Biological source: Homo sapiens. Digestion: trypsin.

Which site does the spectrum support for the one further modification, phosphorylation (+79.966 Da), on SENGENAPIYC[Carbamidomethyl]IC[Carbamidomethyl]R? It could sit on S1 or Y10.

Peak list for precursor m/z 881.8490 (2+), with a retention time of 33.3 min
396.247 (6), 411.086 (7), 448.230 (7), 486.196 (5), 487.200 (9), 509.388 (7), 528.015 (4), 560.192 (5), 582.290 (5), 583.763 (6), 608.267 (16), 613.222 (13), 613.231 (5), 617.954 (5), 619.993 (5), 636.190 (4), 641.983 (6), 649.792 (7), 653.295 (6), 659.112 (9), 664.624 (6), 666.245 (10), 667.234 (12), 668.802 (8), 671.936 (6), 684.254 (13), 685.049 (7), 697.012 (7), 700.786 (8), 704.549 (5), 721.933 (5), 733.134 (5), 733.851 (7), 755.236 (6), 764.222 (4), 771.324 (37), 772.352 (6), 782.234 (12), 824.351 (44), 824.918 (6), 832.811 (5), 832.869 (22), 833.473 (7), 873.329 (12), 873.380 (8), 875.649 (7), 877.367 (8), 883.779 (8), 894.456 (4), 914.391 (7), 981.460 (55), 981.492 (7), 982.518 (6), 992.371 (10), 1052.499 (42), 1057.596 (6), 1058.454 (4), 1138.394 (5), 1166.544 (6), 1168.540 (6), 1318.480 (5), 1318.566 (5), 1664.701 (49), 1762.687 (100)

S[Phospho]ENGENAPIYC[Carbamidomethyl]IC[Carbamidomethyl]R, modified at S1. On the basis of y5 at 771.324, y7 at 981.460 and y8 at 1052.499, the site that fits is S1, not Y10.

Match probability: 0.99
Annotated peaks: b3 411.086, y3 448.230, y4 608.267, b6-H3PO4 613.222, b7-H3PO4 684.254, b7-H2O 764.222, y5 771.324, b7 782.234, prec-H3PO4++ 832.869, prec-NH3++ 873.329, y7 981.460, b9 992.371, y8 1052.499, b10-NH3 1138.394, y9 1166.544, prec 1762.687